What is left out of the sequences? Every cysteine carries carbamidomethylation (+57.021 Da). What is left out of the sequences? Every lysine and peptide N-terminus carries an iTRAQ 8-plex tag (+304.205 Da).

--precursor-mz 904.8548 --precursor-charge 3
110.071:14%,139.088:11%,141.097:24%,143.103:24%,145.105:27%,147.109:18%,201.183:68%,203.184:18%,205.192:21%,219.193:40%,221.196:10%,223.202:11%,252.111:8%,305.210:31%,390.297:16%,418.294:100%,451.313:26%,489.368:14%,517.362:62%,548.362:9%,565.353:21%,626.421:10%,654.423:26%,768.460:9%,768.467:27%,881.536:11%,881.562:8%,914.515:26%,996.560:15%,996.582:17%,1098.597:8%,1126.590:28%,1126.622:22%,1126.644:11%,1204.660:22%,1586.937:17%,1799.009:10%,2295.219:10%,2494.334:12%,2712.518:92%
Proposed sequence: LVHNIDASKPDYSVNK
P(correct): 99%
Elemental formula: C100[13C]21H198N31[15N]3O35
Theoretical neutral mass: 2711.5374 Da
Precursor mass error: +1.9 ppm
Share of listed intensity explained: 59%
Cleavages seen: 10 of 15
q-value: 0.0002
From protein: Cupin type-1 domain-containing protein (Ahy_A03g010686, A0A445DN63)
What each peak is: 110.071 = H immonium, 305.210 = intact tag, 390.297 = a1, 418.294 = b1, 451.313 = y1, 489.368 = a2, 517.362 = b2, 565.353 = y2, 626.421 = a3, 654.423 = b3, 768.467 = b4, 881.562 = b5, 914.515 = y5, 996.582 = b6, 1098.597 = y14++, 1126.590 = y7, 1586.937 = b9, 1799.009 = b11, 2295.219 = y15, 2712.518 = precursor

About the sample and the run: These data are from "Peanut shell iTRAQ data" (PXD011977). In terms of species, the sample is from Arachis hypogaea. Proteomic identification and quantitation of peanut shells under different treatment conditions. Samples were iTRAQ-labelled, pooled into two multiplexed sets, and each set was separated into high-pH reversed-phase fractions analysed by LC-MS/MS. Sample details: run type: fraction series; material: shell; extract: high-pH reversed-phase peptide fraction; itraq channels: mixed treatment conditions. Proteins were digested with trypsin. The data come from TripleTOF 5600.